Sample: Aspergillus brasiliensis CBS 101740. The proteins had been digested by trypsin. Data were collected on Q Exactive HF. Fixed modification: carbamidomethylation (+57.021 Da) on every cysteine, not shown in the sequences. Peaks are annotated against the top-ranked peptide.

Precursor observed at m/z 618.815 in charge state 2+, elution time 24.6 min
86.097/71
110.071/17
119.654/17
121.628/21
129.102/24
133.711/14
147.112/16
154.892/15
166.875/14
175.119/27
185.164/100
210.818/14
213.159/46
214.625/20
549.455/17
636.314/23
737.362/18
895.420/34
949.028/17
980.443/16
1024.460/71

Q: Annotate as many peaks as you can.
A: 175.12 y1 +R, 636.31 y5, 737.36 y6 +T, 895.42 y8 +GT, 1024.46 y9 +E, 213.16 b2 +IV, 185.16 a2, 86.10 immonium L/I

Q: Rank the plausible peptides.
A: IVEGTTGEQFR
How sure: 0.99

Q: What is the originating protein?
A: Hydantoinase B/oxoprolinase domain-containing protein (ASPBRDRAFT_173442, A0A1L9UNB9), residues 156 to 166.

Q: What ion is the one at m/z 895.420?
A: m/z 895.420 is identified as y8, representing the last 8 residues (GTTGEQFR), charge 1+.